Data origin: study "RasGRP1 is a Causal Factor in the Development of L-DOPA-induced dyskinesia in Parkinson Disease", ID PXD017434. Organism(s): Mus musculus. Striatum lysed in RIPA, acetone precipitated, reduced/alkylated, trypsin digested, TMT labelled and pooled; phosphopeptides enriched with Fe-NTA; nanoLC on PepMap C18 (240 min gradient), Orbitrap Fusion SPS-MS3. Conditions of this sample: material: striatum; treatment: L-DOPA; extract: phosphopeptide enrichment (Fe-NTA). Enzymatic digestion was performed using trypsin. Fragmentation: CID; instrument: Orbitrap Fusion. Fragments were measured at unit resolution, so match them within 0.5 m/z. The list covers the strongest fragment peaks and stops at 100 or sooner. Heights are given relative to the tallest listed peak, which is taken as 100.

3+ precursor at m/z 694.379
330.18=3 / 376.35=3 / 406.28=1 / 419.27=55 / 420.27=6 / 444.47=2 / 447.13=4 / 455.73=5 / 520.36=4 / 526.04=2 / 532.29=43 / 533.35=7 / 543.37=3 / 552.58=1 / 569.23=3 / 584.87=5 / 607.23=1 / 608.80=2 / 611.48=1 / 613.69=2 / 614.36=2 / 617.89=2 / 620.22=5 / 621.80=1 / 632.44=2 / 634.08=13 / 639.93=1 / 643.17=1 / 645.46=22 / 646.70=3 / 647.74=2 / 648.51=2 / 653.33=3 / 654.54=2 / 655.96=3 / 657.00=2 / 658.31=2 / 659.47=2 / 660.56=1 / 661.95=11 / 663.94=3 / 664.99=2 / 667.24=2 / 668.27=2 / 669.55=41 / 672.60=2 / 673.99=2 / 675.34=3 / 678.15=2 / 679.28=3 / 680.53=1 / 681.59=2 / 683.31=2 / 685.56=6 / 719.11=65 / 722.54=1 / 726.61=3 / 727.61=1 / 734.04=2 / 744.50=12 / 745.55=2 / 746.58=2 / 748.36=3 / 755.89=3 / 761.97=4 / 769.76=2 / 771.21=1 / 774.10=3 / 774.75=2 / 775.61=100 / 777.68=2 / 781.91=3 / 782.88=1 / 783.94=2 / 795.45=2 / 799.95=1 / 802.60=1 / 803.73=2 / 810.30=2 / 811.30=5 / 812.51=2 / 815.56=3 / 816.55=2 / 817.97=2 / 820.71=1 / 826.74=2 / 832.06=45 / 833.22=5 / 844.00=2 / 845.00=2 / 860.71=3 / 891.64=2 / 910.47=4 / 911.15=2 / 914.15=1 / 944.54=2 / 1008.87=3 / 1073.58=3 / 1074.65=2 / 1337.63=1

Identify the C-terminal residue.
The residue is arginine (R).

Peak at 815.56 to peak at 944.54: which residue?
Between the peaks lies a gap of 128.98, matching glutamate (E), for which the residue mass is 129.04.

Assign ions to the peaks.
419.27 is y3, 532.29 is y4, 645.46 is y5, 744.50 is y6, 815.56 is y7, 944.54 is y8, 1073.58 is y9, 543.37 is b3, 634.08 is b10++, 669.55 is b11++, 719.11 is b12++, 775.61 is b13++, 832.06 is b14++, 520.36 is b9-H3PO4++, 584.87 is b10-H3PO4++, 420.27 is y3 M+1, 533.35 is y4 M+1, 745.55 is y6 M+1, 1074.65 is y9 M+1

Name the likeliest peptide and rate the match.
[+229.1629]-TIVAAGS[+79.9663]VEEAVILPFR - almost certain

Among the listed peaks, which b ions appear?
b3, b10, b11, b12, b13 and b14.

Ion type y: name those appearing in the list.
y3, y4, y5, y6, y7, y8 and y9.